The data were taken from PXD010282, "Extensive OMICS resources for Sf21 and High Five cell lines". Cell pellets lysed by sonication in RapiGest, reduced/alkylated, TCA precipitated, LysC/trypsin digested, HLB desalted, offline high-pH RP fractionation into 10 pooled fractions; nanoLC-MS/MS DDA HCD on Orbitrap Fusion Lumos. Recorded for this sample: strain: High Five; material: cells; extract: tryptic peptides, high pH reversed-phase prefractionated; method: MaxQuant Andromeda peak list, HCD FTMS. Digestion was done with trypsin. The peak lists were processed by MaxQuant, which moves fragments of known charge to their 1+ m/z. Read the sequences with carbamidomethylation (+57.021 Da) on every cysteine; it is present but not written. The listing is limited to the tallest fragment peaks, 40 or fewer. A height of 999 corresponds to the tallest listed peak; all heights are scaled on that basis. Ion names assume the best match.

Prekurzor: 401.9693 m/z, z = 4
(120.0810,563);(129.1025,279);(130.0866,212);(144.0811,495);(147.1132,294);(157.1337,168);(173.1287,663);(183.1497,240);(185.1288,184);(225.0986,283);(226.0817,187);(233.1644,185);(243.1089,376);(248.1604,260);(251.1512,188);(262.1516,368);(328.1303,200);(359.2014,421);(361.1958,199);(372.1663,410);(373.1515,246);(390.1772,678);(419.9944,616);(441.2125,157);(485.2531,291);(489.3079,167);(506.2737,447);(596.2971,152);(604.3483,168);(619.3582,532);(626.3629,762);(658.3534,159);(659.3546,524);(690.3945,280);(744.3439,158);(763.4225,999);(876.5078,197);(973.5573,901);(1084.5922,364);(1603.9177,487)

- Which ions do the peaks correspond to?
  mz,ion
120.08,F immonium
129.10,y1-H2O+
130.09,y1-NH3+
147.11,y1+
225.10,b2-H2O+
226.08,b2-NH3+
243.11,b2+
248.16,y2+
251.15,internal LH
372.17,b3-H2O+
373.15,b3-NH3+
390.18,b3+
485.25,b4-H2O+
489.31,y4+
626.36,y5+
763.42,y6+
876.51,y7+
973.56,y8+
1084.59,y9-H2O+

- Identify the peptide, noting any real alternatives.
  {"QNFLEPLHHLQTK": "high"}

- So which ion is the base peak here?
  It is y6+ at m/z 763.4225: the last 6 residues (HHLQTK), charge 1+.